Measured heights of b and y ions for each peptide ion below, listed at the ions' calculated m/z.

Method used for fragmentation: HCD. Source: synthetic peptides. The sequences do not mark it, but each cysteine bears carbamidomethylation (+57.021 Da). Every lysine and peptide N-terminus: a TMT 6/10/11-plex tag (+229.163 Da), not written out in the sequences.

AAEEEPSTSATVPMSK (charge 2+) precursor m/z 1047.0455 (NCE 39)
691.401 100 <y4>; 759.372 47 <b5>; 630.330 35 <b4>; 501.287 25 <b3>; 301.207 21 <b1>; 463.308 19 <y2>; 372.244 16 <b2>; 376.276 14 <y1>; 790.469 9 <y5>; 1303.621 7 <b11>
1334.719 6 <y11>; 1131.537 5 <b9>; 1202.574 5 <b10>; 594.348 4 <y3>; 891.517 4 <y6>; 943.457 4 <b7>; 856.425 3 <b6>; 962.554 3 <y7>; 1044.505 3 <b8>; 1049.586 3 <y8>
732.384 2 <y12++>; 1150.634 2 <y9>; 1402.690 2 <b12>

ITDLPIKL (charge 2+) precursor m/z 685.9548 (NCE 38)
559.329 100 <b3>; 699.497 61 <y4>; 343.254 38 <b1>; 672.413 36 <b4>; 812.581 32 <y5>; 489.360 24 <y2>; 620.407 21 <b7++>; 1028.655 16 <y7>; 444.302 9 <b2>; 769.466 5 <b5>
882.550 5 <b6>; 927.608 5 <y6>; 602.444 4 <y3>

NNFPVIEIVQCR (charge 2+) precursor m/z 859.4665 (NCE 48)
458.256 100 <b2>; 344.213 87 <b1>; 605.324 59 <b3>; 175.119 35 <y1>; 801.446 29 <b5>; 675.361 16 <y5>; 335.150 15 <y2>; 562.277 11 <y4>; 1113.609 10 <y9>; 463.208 9 <y3>
702.377 9 <b4>; 914.530 7 <b6>; 804.403 5 <y6>; 1043.572 5 <b7>; 917.487 4 <y7>; 1016.556 2 <y8>

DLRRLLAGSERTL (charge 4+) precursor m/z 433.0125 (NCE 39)
345.197 100 <b1>; 424.590 43 <y11+++>; 462.284 32 <y12+++>; 662.347 20 <y6>; 733.384 13 <y7>; 389.251 7 <y3>; 518.293 7 <y4>; 605.325 6 <y5>; 447.600 5 <b10+++>; 132.102 3 <y1>
233.150 3 <y2>; 257.499 3 <b4+++>; 846.468 3 <y8>; 307.695 2 <b3++>; 375.575 2 <b8+++>; 670.896 2 <b10++>; 295.194 1 <b5+++>; 303.166 1 <y5++>; 458.281 1 <b2>

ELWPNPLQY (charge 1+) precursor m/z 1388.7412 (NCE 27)
658.376 100 <b3>; 869.472 64 <b5>; 731.372 53 <y6>; 1207.667 44 <b8>; 1079.609 30 <b7>; 472.297 21 <b2>; 917.452 20 <y7>; 520.277 16 <y4>; 755.429 6 <b4>; 359.213 5 <b1>
1030.536 5 <y8>; 966.525 4 <b6>; 310.140 2 <y2>; 634.320 1 <y5>

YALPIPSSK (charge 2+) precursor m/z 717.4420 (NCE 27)
577.355 100 <b3>; 647.393 50 <y4>; 464.271 46 <b2>; 857.529 35 <y6>; 393.234 26 <b1>; 787.492 13 <b5>; 376.276 6 <y1>; 463.308 5 <y2>; 970.613 4 <y7>; 1041.651 4 <y8>
674.407 3 <b4>; 760.477 3 <y5>; 324.200 2 <y4++>; 485.810 2 <y7++>; 429.268 1 <y6++>

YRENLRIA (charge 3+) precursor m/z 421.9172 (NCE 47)
396.714 100 <b4++>; 393.234 99 <b1>; 275.171 46 <b2++>; 359.240 43 <y3>; 339.692 38 <b3++>; 472.324 33 <y4>; 586.367 33 <y5>; 715.410 27 <y6>; 203.139 21 <y2>; 453.256 20 <b5++>
792.420 13 <b4>; 678.377 7 <b3>

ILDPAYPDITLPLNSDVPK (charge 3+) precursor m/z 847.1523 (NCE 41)
473.328 100 <y2>; 571.365 78 <b3>; 739.455 47 <b5>; 902.518 44 <b6>; 343.254 25 <b1>; 376.276 23 <y1>; 456.338 15 <b2>; 1098.636 11 <y8>; 1114.598 10 <b8>; 888.499 7 <y6>
774.456 6 <y5>; 668.418 5 <b4>; 687.424 3 <y4>; 1001.583 3 <y7>; 1328.730 2 <b10>; 1538.867 2 <b12>

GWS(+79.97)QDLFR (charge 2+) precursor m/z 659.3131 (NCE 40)
435.271 100 <y3>; 175.119 77 <y1>; 287.192 23 <b1>; 322.187 16 <y2>; 473.271 15 <b2>; 678.357 9 <y5>; 550.298 6 <y4>; 883.355 4 <b5>

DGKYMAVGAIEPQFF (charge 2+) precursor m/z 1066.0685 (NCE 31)
797.439 100 <b11++>; 538.266 60 <y4>; 676.376 55 <b9++>; 732.918 41 <b10++>; 1593.871 30 <b11>; 909.995 23 <b13++>; 640.857 19 <b8++>; 1351.744 18 <b9>; 1223.686 17 <b7>; 612.347 16 <b7++>
1464.828 15 <b10>; 345.197 14 <b1>; 1124.617 14 <b6>; 845.966 13 <b12++>; 313.155 9 <y2>; 1053.580 9 <b5>; 1280.707 7 <b8>; 166.086 5 <y1>; 667.309 5 <y5>; 759.477 5 <b3>
922.540 5 <b4>; 983.529 5 <b14++>; 441.213 4 <y3>

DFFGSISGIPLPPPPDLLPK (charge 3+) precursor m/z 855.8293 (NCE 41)
473.328 100 <y2>; 504.818 38 <y7++>; 1040.525 33 <b8>; 783.387 31 <b5>; 376.276 20 <y1>; 1008.629 19 <y7>; 492.266 16 <b2>; 553.345 16 <y8++>; 345.197 13 <b1>; 911.576 13 <y6>
983.504 13 <b7>; 586.413 12 <y3>; 696.355 12 <b4>; 1153.609 12 <b9>; 639.334 11 <b3>; 699.497 11 <y4>; 896.472 10 <b6>; 601.871 8 <y9++>; 1105.682 6 <y8>; 814.524 5 <y5>
1202.735 3 <y9>; 456.292 2 <y6++>; 1363.746 1 <b11>